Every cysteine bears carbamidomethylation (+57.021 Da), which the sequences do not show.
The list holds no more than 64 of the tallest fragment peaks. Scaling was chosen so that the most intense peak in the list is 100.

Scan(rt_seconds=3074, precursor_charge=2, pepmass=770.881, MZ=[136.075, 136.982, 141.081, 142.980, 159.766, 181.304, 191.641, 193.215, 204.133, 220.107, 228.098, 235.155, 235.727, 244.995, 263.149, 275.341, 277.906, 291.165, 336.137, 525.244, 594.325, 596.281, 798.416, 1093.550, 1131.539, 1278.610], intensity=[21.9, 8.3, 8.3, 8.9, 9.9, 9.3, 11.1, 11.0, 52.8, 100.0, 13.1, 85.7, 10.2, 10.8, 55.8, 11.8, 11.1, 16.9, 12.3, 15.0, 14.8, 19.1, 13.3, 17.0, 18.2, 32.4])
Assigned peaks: 204.13 -> y2 +GK; 594.33 -> y5 +NYL; 798.42 -> y7 +GF; 1131.54 -> y10 +DAF; 1278.61 -> y11 +F; 263.15 -> b2 +[Delta:H(2)C(2)]-VH; 525.24 -> b4 +FD; 596.28 -> b5 +A; 235.16 -> a2; 136.08 -> Y immonium
Call: [Delta:H(2)C(2)]-VHFDAFGFNYLGK, 85%
Modified residues: an acetaldehyde adduct on the N-terminus; Theoretical neutral mass: 1539.7510 Da; Intensity explained: 55%; Bond coverage: 7 of 12; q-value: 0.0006; Protein: AsmA family protein (Fjoh_1548, A5FJN3); Protein positions: 177-189; Protein's organism: Flavobacterium johnsoniae; Precursor neutral mass: 1539.747 Da

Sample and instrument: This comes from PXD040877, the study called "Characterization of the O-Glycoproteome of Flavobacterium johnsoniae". The sample was sourced from Flavobacterium johnsoniae UW101. Recorded for this sample: strain: UW101; extract: SDS-PAGE gel bands, trypsin digest. Protease used: trypsin. Note that the instrument was Orbitrap Fusion Lumos.